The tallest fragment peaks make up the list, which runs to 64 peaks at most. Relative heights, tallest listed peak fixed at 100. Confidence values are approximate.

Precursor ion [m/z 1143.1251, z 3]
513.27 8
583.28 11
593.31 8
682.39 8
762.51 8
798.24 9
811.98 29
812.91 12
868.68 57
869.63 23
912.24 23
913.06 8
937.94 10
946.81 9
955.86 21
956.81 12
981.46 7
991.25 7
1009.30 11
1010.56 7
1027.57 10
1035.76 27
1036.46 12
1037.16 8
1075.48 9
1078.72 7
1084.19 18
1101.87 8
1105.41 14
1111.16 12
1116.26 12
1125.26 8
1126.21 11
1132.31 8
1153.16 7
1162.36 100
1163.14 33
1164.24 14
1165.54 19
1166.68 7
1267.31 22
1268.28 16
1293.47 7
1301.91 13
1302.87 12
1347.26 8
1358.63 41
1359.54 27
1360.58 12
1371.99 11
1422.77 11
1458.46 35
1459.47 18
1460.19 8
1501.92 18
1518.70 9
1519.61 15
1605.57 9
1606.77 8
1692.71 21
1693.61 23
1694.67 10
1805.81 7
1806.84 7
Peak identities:
513.27  y4
1105.41  y9
1358.63  y11 +PR
1518.70  y12 +C(+57.02)
1605.57  y13 +S
1692.71  y14 +S
1805.81  y15 +I
1132.31  y19++
1371.99  y22++ +C(+57.02)YR
1009.30  b8
1165.54  b9 +R
583.28  b9++
682.39  b11++ +PT
762.51  b12++ +C(+57.02)
811.98  b13++ +V
868.68  b14++ +I
912.24  b15++ +S
955.86  b16++ +S
1035.76  b17++ +C(+57.02)
1162.36  b19++ +PR
1267.31  b21++ +PL
1347.26  b22++ +C(+57.02)
1458.46  b24++ +C(+47.98)A
1501.92  b25++ +S
1153.16  b19-H2O++
981.46  a8
1084.19  b18++ or b27+++
1166.68  b9 13C
1359.54  y11 13C
1693.61  y14 13C
1806.84  y15 13C
Match: VSC(+57.02)HTTC(+57.02)YRPTC(+57.02)VISSC(+57.02)PRPLC(+57.02)C(+47.98)ASSC(+57.02)C(+57.02)
Certainty: fairly confident, 85%
Modifications: carbamidomethylation on C3, carbamidomethylation on C7, carbamidomethylation on C12, carbamidomethylation on C17, carbamidomethylation on C22, trioxidation on C23, carbamidomethylation on C27 and carbamidomethylation on C28 | Elemental formula: C132H215N43O48S8 | Precursor error: +1.9 ppm | Explained intensity: 62% | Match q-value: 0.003 | Measured neutral mass: 3426.353 Da

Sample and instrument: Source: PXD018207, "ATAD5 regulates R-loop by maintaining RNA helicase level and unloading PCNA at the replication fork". The sample comes from Homo sapiens. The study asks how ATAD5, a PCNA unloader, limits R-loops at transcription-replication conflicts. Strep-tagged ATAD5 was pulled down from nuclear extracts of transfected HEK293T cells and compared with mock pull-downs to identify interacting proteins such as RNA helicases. Digest: trypsin. The measurements used Orbitrap Fusion Lumos as the mass spectrometer and CID for fragmentation. Fragment tolerance: 0.5 m/z.